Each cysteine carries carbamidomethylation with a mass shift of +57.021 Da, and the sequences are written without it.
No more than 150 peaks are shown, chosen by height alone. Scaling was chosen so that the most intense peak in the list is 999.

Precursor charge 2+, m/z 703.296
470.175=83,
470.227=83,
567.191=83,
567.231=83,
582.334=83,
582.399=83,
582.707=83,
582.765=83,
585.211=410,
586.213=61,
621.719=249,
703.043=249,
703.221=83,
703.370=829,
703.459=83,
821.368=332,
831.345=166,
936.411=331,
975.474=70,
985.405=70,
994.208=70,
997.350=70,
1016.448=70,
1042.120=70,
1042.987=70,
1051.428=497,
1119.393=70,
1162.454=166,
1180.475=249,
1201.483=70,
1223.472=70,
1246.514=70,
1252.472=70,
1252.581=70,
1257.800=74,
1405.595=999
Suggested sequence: GPAEDDPEGESFR (probable)
Monoisotopic mass: 1404.5794 Da | Explained intensity: 34% | Bonds covered: 4 of 12 | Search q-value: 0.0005 | Precursor neutral mass: 1404.577 Da | Residues whose order the peaks leave open: G1-A3, P7-R13
Peak identities: y7 at 821.37, y8 +D at 936.41, y9 +D at 1051.43, y10 +E at 1180.48, b6 at 585.21, y10-H2O at 1162.45, b6-H2O at 567.19, b6 isotope at 586.21

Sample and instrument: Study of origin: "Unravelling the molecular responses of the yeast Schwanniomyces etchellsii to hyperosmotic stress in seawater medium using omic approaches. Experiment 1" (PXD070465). Experimental condition: organism: Schwanniomyces etchellsii; strain: CECT 11406; material: yeast cells. Cleaved with trypsin. Note that the instrument was TripleTOF 6600+.